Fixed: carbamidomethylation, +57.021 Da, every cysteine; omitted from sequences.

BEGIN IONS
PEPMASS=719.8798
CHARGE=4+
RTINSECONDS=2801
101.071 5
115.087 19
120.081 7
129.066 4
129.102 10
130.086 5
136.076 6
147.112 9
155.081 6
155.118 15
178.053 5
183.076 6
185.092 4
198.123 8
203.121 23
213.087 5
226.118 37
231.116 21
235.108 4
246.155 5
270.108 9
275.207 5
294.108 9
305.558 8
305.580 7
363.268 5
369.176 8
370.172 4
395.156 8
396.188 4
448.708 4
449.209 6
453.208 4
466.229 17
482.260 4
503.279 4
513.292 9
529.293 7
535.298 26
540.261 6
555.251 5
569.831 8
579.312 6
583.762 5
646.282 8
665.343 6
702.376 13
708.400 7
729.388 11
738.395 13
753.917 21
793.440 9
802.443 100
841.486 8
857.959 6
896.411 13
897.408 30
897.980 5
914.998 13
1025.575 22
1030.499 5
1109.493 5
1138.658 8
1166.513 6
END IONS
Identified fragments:
- y15^2+, 802.443
- int(PQ), 226.118
- y15^3+, 535.298
- a2, 203.121
- y9, 1025.575
- b2, 231.116
- y14^2+, 753.917
- int(PPGVD), 466.229
- y17^2+, 914.998
- y1-H2O, 129.102
- y9^2+, 513.292
- y1, 147.112
- y15-H2O^2+, 793.440
- y10, 1138.658
- int(PGVD), 369.176
- int(PQ-CO), 198.123
- y10^2+, 569.831
- y7, 841.486
- immonium F, 120.081
- y16-NH3^2+, 857.959
- int(GP), 155.081
- int(PPGVDL), 579.312
- y2, 275.207
- immonium Q, 101.071
- b11-H2O, 1030.499
- y1-NH3, 130.086
- int(PS), 185.092
- int(GA), 129.066
- int(SF), 235.108
- int(PGVDL), 482.260
Candidates, best first:
1. VMLSFGPSGATPQPPGVDLPSPSRPEKK [0.90]
Mass error: -0.0 ppm; Cleavages seen: 9 of 27; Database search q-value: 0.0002; Source protein: Collagen alpha-3(VI) chain (Col6a3, E9PWQ3); Species: Mus musculus; Neutral mass: 2875.490 Da; Residues the ladder does not order: V1-M2, L3-T11, P12-Q13, P15-D18, P20-S21, P22-E26

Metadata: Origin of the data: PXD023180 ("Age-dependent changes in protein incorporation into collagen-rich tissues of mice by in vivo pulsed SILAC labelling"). organism=Mus musculus. Sample conditions: treatment: pulsed SILAC heavy lysine diet. The protein sample was treated with trypsin for digestion. Fragmentation = HCD.